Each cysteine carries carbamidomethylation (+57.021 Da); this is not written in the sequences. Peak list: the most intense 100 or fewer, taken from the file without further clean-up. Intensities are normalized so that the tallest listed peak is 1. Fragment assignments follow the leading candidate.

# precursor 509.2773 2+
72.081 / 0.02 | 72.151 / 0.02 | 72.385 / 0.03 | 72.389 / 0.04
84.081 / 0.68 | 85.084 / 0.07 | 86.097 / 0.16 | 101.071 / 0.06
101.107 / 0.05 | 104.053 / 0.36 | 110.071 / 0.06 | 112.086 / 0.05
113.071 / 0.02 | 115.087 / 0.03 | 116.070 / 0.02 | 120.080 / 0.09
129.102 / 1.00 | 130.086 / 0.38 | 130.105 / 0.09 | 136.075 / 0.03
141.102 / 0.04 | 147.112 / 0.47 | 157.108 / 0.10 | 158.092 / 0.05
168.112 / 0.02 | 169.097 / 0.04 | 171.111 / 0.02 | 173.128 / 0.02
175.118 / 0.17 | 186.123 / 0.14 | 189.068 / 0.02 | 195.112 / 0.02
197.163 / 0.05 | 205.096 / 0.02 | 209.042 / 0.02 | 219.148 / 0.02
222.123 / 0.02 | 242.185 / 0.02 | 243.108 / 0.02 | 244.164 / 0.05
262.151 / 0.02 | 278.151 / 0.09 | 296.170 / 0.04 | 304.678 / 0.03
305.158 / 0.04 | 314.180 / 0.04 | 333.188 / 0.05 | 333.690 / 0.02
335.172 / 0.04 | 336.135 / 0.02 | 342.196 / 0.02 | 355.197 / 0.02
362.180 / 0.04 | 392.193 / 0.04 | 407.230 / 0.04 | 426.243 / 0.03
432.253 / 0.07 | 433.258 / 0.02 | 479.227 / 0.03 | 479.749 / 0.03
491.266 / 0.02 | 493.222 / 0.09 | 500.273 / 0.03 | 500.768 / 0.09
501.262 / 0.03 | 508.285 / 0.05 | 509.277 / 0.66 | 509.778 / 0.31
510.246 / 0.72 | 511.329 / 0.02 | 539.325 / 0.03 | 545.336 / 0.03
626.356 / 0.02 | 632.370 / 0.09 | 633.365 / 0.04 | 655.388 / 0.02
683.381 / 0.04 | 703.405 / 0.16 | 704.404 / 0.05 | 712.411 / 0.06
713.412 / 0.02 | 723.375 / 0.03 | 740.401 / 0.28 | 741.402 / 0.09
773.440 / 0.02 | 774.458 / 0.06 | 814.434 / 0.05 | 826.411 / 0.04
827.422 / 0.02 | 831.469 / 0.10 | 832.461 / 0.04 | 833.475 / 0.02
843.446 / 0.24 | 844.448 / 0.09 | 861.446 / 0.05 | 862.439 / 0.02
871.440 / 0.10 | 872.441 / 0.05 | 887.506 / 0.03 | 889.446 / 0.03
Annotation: y1+ at 147.11 | y2+ at 278.15 | y3+ at 335.17 | y4+ at 392.19 | y5+ at 479.23 | y9+ at 861.45 | b4+ at 426.24 | b5+ at 539.33 | b6+ at 626.36 | b7+ at 683.38 | b7++ at 342.20 | b8+ at 740.40 | b9+ at 871.44 | y1-H2O+ at 129.10 | y1-NH3+ at 130.09 | b6-H2O++ at 304.68 | b7-H2O++ at 333.19 | b8-NH3+ at 723.38 | a5+ at 511.33 | a7+ at 655.39 | a8+ at 712.41 | a9+ at 843.45 | p-H2O++ at 500.27 | p-NH3++ at 500.77 | p++ at 509.28 | Imm-K-NH3 at 84.08 | Imm-L/I at 86.10 | Imm-K at 101.11 | Imm-M at 104.05 | Imm-R-NH3 at 112.09 | Imm-K-NH3 isotope at 85.08 | y1-H2O+ isotope at 130.11 | b7-H2O++ isotope at 333.69 | p++ isotope at 509.78 | a8+ isotope at 713.41 | b8+ isotope at 741.40 | a9+ isotope at 844.45 | b9+ isotope at 872.44
Sequences that fit:
  RPTALSGGMK (confidence 99%)
PTMs: none
Formula: C42H76N14O13S
Precursor error: -3.6 ppm
Share of listed intensity explained: 63%
Backbone bonds with an ion: 7 of 9
Observed mass: 1016.540 Da

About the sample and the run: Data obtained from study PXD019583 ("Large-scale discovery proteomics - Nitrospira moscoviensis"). The sample was sourced from Nitrospira moscoviensis. The proteins had been digested by trypsin. Recorded on Q Exactive.